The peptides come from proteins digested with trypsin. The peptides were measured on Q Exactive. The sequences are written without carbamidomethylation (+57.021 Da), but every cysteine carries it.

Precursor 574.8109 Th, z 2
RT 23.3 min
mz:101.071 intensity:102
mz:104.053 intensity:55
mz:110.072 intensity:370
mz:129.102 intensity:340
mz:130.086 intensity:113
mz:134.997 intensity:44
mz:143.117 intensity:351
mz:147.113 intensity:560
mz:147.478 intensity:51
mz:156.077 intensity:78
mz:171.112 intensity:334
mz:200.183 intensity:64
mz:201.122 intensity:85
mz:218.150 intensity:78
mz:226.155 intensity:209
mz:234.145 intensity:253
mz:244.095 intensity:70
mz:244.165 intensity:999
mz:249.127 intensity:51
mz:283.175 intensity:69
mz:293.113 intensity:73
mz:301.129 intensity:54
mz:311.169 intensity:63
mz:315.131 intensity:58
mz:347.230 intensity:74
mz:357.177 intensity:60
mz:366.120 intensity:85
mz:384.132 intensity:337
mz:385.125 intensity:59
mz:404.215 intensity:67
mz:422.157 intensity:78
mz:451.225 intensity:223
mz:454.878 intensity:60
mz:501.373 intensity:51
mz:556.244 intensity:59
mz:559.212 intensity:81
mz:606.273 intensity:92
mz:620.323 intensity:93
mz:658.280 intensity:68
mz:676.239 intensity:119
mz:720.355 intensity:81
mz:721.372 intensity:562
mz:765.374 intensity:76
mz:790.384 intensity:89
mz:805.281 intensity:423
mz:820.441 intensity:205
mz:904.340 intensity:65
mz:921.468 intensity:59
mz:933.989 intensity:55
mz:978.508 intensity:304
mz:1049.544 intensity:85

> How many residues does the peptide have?
Its length is 12 residues.

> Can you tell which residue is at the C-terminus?
Residue: lysine (K).

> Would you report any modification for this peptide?
No, none.

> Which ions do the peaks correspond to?
  721.372 y7+
  147.113 y1+
  143.117 a2+
  129.102 y1-H2O+
  171.112 b2+
  978.508 y10+
  234.145 y2+
  820.441 y8+
  130.086 y1-NH3+
  620.323 y6+
  1049.544 y11+
  347.230 y3+
  311.169 b4-H2O+

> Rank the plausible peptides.
VAGTVTGSEISK (0.99)

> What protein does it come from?
Glutamate synthase large subunit (gltB, A0AAP3YAL2), residues 1252 to 1263; number of other genes with the same peptide: 1.

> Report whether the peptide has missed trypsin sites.
The peptide contains none.